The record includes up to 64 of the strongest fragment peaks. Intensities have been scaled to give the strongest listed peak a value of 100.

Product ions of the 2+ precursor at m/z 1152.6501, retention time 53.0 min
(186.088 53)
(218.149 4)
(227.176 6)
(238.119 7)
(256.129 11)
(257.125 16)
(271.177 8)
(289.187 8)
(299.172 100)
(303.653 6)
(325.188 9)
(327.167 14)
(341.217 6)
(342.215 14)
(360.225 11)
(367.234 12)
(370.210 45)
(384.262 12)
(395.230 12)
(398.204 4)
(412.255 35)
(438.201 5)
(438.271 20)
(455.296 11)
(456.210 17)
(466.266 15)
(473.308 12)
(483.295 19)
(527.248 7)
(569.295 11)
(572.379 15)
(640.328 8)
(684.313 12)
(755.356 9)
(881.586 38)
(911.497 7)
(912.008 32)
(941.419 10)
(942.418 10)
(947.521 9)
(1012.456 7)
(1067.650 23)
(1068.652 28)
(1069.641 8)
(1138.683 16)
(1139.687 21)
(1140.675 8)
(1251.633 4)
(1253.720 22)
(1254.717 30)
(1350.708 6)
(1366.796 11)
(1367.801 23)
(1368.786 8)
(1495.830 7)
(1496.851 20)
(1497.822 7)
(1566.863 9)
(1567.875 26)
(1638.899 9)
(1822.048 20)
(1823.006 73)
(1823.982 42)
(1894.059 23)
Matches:
1. ANLIAPSAAELDAGEPLVVLAAAK (high)
Mods: none
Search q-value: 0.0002
Peak labels: {"186.088": "b2+", "218.149": "y2+", "238.119": "APS-H2O internal", "256.129": "APS internal", "271.177": "a3+", "289.187": "y3+", "299.172": "b3+", "327.167": "APSA internal", "341.217": "NLI internal", "342.215": "y4-H2O+", "360.225": "y4+", "384.262": "a4+", "395.230": "b4-NH3+", "412.255": "b4+", "455.296": "a5+", "456.210": "PSAAE internal", "466.266": "b5-NH3+", "473.308": "y5+", "483.295": "b5+", "569.295": "PSAAEL internal", "572.379": "y6+", "881.586": "y9+", "911.497": "y19++", "1067.650": "y11+", "1068.652": "y11+ iso1", "1138.683": "y12+", "1139.687": "y12+ iso1", "1253.720": "y13+", "1254.717": "y13+ iso1", "1366.796": "y14+", "1495.830": "y15+", "1566.863": "y16+"}

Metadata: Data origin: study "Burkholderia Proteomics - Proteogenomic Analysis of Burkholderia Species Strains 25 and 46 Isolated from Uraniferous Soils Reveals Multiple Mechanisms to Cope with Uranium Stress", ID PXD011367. The analysed material came from Burkholderia sp. H5.7(2011). Recorded for this sample: strain: SRS-46; genome: SAMN08567954; material: cells; treatment: untreated (no uranium); dose: 0 µM uranium; time: 1 day; medium: 4 M medium with 0.04% yeast extract. Digestion: trypsin. Instrument = Q Exactive.